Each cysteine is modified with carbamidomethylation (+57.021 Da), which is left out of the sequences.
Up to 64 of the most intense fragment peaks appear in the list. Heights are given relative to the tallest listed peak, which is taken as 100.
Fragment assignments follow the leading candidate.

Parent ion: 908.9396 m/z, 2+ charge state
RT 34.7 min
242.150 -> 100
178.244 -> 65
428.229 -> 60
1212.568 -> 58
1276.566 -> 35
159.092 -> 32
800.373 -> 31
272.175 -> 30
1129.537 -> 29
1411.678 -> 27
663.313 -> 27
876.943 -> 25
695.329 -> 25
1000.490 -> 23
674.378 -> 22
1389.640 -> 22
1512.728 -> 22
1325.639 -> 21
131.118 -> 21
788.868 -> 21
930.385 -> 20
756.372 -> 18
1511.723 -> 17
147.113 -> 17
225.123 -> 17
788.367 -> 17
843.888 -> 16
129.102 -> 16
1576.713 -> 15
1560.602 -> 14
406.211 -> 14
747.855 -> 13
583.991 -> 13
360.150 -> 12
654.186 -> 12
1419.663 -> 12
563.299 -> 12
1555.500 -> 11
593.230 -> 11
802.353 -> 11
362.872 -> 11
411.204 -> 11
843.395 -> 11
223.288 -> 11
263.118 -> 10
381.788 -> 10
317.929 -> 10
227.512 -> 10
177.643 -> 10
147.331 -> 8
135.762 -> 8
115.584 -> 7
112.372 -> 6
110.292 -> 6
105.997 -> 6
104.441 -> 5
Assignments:
129.102 y1-H2O
147.113 y1
159.092 imm. W
225.123 b2-NH3
242.150 b2
406.211 y3
411.204 b3-NH3
428.229 b3
663.313 y5
695.329 y11²⁺
756.372 y12-CH4SO²⁺
788.367 y12²⁺
788.868 y12²⁺ M+1
800.373 y6
843.395 y13-H2O²⁺
843.888 y13-NH3²⁺
876.943 prec-CH4SO²⁺
1000.490 y8
1129.537 y9
1212.568 y10-CH4SO
1276.566 y10
1389.640 y11
1411.678 b11
1511.723 y12-CH4SO
1512.728 y12-CH4SO M+1
Peptide call: LQWIM[Oxidation]ESIHEQCVK
Match probability: 99%
Mods: oxidation on M5
Elemental formula: C79H125N21O24S2
Calculated monoisotopic mass: 1815.8648 Da
Precursor error: -0.1 ppm
Intensity explained: 62%
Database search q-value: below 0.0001
Observed mass: 1815.865 Da
Order not shown by the fragments: L1-Q2, S7-I8, E10-Q11, C12-V13

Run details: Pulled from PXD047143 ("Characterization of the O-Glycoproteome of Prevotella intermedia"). Species of origin: Prevotella intermedia ATCC 25611 = DSM 20706. Sample conditions: strain: ATCC 25611. The digesting enzyme was trypsin. Instrument = Orbitrap Fusion Lumos.